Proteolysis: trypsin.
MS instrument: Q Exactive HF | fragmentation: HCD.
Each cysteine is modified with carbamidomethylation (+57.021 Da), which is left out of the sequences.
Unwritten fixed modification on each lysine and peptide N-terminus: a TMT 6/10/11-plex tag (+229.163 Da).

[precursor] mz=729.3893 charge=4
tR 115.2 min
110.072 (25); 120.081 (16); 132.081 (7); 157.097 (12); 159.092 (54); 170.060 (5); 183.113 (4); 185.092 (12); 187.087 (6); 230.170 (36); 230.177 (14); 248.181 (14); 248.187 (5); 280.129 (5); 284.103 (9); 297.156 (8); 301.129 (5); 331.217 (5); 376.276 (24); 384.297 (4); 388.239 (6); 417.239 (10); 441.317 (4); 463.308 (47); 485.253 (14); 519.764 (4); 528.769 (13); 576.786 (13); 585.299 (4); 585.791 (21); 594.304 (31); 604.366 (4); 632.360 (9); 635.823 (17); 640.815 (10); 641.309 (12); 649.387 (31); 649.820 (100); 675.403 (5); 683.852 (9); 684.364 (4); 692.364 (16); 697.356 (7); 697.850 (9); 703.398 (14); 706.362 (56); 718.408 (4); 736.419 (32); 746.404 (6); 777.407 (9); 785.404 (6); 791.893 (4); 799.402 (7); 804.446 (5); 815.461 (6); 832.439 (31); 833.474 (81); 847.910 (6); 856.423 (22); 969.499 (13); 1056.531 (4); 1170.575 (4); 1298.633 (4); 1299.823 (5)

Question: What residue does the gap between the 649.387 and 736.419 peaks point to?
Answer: Here the gap is 87.032, a match for serine (S) with its residue mass of 87.032.

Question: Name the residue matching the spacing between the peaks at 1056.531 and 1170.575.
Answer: They sit 114.044 apart, and that matches asparagine (N) (residue mass 114.043).

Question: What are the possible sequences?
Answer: TGPFAEHSNQLWNISAVPSWSK [99%]

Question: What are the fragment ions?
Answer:
m/z 110.07: imm H
m/z 120.08: imm F
m/z 157.10: internal-PS-28
m/z 159.09: imm W
m/z 185.09: internal-PS
m/z 230.17: tag ion
m/z 301.13: internal-WN
m/z 331.22: b1
m/z 376.28: y1
m/z 388.24: b2
m/z 417.24: y5^2+
m/z 463.31: y2
m/z 485.25: b7^2+
m/z 519.76: b8-18^2+
m/z 528.77: b8^2+
m/z 576.79: b9-18^2+
m/z 585.79: b9^2+
m/z 604.37: a4
m/z 632.36: b4
m/z 640.82: b10-18^2+
m/z 641.31: b10-17^2+
m/z 649.39: y3
m/z 649.82: b10^2+
m/z 675.40: a5
m/z 697.36: b11-18^2+
m/z 697.85: b11-17^2+
m/z 703.40: b5
m/z 706.36: b11^2+
m/z 718.41: y4-18
m/z 736.42: y4
m/z 799.40: b12^2+
m/z 804.45: a6
m/z 815.46: y5-18
m/z 832.44: b6
m/z 833.47: y5
m/z 847.91: b13-17^2+
m/z 856.42: b13^2+
m/z 969.50: b7
m/z 1056.53: b8
m/z 1170.58: b9
m/z 1298.63: b10

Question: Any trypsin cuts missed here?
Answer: Missed sites: 0.

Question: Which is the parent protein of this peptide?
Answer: Serine/threonine-protein phosphatase 2A activator (PTPA, Q15257), residues 300 to 321.